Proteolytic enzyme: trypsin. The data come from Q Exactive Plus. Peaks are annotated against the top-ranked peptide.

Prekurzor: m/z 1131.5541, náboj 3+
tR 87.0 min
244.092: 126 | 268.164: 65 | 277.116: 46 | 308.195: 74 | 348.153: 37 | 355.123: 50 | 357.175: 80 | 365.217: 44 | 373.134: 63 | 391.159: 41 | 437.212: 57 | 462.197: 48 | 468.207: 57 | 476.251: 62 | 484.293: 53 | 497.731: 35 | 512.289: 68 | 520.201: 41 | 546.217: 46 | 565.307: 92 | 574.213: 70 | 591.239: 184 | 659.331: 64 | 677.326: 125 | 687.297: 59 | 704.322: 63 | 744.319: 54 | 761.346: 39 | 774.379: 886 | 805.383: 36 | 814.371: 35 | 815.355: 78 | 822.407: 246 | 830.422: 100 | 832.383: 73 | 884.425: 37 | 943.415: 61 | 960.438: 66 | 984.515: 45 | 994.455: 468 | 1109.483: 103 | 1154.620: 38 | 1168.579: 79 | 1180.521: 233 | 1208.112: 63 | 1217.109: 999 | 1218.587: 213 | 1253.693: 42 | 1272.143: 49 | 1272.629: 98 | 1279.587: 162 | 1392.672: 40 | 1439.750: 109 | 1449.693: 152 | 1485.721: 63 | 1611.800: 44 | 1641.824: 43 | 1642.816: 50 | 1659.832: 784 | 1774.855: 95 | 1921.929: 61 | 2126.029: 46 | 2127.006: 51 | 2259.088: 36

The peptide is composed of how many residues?
31 amino acid residues.

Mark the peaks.
437.21	y3
565.31	y4
822.41	y6
994.46	y8
497.73	y8²⁺
1109.48	y9
1180.52	y10
1279.59	y11
1392.67	y12
1449.69	y13
1659.83	y15
830.42	y15²⁺
1774.86	y16
1921.93	y17
2126.03	y19
1168.58	y21²⁺
1217.11	y22²⁺
348.15	b3
462.20	b4
591.24	b5
704.32	b6
761.35	b7
832.38	b8
960.44	b9
677.33	y5-NH3
805.38	y6-NH3
1641.82	y15-H2O
1642.82	y15-NH3
1272.63	y23-NH3²⁺
574.21	b5-NH3
687.30	b6-NH3
744.32	b7-NH3
814.37	b8-H2O
815.36	b8-NH3
943.42	b9-NH3
244.09	EN internal
268.16	PLG internal
277.12	FE internal
308.20	PPL internal
355.12	ENE-H2O internal
357.18	NEL internal
365.22	PPLG internal
373.13	ENE internal
391.16	FEN internal
512.29	PPLGF internal
520.20	FENE internal

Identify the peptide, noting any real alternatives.
AFENELGAQPPLGFFDPLGLVADGDQEKFDR
ID confidence: almost certain, 99%

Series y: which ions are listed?
y3, y4, y6, y8, y9, y10, y11, y12, y13, y15, y16, y17, y19, y21 and y22.